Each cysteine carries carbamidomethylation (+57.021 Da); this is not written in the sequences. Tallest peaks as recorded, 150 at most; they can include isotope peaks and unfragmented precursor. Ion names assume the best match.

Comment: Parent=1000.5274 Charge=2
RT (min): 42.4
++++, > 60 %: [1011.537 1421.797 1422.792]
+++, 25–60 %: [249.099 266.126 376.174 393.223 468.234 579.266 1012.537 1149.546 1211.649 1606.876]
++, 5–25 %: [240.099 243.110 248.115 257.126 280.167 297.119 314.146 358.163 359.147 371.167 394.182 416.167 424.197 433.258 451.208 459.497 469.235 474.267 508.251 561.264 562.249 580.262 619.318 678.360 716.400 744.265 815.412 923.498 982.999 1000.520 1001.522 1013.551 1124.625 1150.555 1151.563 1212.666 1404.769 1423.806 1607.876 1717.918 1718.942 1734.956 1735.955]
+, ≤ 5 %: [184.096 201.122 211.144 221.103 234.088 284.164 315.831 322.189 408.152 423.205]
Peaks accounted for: 201.122 internal LS; 211.144 internal PL; 248.115 b2-18; 249.099 b2-17; 257.126 internal QQ; 266.126 b2; 314.146 internal QQG; 322.189 y2; 376.174 b3-18; 393.223 y3; 394.182 b3; 433.258 internal PVHV; 451.208 b4; 508.251 y4; 561.264 b5-18; 562.249 b5-17; 579.266 b5; 619.318 internal PVHVAD; 678.360 y6; 815.412 y7; 923.498 y17-17^2+; 1011.537 y9; 1012.537 y9 isotope; 1124.625 y10; 1211.649 y11; 1404.769 y13-17; 1421.797 y13; 1422.792 y13 isotope; 1423.806 y13 2nd isotope; 1606.876 y15; 1607.876 y15 isotope; 1717.918 y16-17; 1734.956 y16; 1735.955 y16 isotope
Sequences that fit: {"HQQGQPLSLPVHVADAFR": "very high"}
Modifications: none | Molecular formula: C89H138N28O25 | Precursor error: +0.7 ppm | Share of listed intensity explained: 72% | Neutral mass: 1999.040 Da | Order not shown by the fragments: H1-Q2, P6-L7, P10-V11, V13-A14, F17-R18

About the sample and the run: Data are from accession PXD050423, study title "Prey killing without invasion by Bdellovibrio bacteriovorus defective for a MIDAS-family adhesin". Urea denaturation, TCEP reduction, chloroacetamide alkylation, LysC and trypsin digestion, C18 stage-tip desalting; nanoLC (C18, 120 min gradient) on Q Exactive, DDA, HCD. Conditions of this sample: organism: Escherichia coli prey with Bdellovibrio bacteriovorus predator; strain: B. bacteriovorus HD100 Δbd0875 on E. coli S17-1; material: empty bdelloplasts enriched by Percoll gradient; genotype: predator deletion of bd0875 (MIDAS adhesin). Peptides were generated by digestion with trypsin. Mass spectrometer: Q Exactive. Fragmentation method: HCD.